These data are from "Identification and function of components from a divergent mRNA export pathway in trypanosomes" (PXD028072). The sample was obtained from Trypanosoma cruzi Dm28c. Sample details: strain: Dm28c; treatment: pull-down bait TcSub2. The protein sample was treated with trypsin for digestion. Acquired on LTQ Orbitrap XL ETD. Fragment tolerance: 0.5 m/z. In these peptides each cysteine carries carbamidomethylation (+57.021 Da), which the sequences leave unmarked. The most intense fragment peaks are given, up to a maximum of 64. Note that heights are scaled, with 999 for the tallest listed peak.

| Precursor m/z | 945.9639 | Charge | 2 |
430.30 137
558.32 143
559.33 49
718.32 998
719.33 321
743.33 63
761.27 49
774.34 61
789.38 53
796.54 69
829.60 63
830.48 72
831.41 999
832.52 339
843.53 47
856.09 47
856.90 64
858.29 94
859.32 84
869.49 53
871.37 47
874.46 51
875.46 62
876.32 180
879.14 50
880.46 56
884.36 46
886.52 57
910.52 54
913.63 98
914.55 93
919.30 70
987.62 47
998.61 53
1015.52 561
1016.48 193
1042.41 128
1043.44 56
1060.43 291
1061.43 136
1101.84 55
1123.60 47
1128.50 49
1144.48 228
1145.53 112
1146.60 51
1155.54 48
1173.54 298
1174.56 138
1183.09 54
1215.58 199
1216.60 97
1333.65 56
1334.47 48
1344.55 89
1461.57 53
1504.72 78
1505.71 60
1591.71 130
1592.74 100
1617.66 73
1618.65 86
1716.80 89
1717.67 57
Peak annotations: 430.30: y4 | 558.32: y5 +Q | 718.32: y6 +C | 831.41: y7 +L | 1015.52: y9 +AL | 1144.48: y10 +E | 1215.58: y11 +A | 1344.55: y12 +E | 1504.72: y13 +C | 1591.71: y14 +S | 796.54: y14 2+ | 876.32: b7 | 1060.43: b9 +AL | 1173.54: b10 +L | 1333.65: b11 +C | 1461.57: b12 +Q | 1617.66: b14 +GV | 1716.80: b15 +V | 858.29: b7-H2O | 1042.41: b9-H2O | 1155.54: b10-H2O | 919.30: a8 | 559.33: y5 iso1 | 719.33: y6 iso1 | 832.52: y7 iso1 | 1016.48: y9 iso1 | 1061.43: b9 iso1 | 1145.53: y10 iso1 | 1174.56: b10 iso1 | 1216.60: y11 iso1 | 1334.47: b11 iso1 | 1505.71: y13 iso1 | 1592.74: y14 iso1 | 1618.65: b14 iso1 | 1717.67: b15 iso1
Suggested sequence: IWSCEAEALLCQGVVR
Probability: 99%
Competing matches: -
Mods: only the fixed ones
Calculated mass: 1889.9128 Da
Precursor error: +0.2 ppm
Explained intensity: 80%
Backbone bonds with an ion: 12 of 15
Order not shown by the fragments: I1-W2, A8-L9, G13-V14